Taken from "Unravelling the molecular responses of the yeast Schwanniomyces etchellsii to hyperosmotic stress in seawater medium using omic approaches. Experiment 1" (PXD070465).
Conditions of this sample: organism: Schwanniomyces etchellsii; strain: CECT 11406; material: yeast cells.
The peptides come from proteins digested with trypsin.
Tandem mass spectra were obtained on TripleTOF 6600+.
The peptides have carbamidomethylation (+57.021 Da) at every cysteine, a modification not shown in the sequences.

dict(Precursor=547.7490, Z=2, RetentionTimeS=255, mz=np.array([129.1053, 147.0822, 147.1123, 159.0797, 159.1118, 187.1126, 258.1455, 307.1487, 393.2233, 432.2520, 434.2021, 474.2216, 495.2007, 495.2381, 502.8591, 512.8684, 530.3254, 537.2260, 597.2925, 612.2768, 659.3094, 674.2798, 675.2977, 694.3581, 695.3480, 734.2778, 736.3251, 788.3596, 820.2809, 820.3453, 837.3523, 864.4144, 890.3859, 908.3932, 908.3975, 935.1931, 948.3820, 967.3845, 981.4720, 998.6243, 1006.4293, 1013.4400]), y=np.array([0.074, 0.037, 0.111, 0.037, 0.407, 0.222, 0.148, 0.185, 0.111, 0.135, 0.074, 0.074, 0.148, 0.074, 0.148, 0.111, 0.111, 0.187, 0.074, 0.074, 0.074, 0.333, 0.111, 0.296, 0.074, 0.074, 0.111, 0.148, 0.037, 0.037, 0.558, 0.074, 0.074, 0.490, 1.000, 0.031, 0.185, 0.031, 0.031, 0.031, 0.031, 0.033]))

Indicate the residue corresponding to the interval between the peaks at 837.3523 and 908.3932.
With a residue mass of 71.0371, alanine (A) matches the gap of 71.0409.

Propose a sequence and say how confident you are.
SVAYHTECK, high, 99%

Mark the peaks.
147.11 y1 | 159.11 a2 | 258.15 b3 | 307.15 y2 | 495.24 y8-H2O^2+ | 537.23 y4 | 659.31 b6 | 674.28 y5 | 788.36 b7 | 820.35 y6-NH3 | 837.35 y6 | 890.39 y7-H2O | 908.39 y7 | 948.38 b8

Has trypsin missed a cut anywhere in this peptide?
Missed sites: 0.

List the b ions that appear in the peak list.
b3, b6, b7 and b8.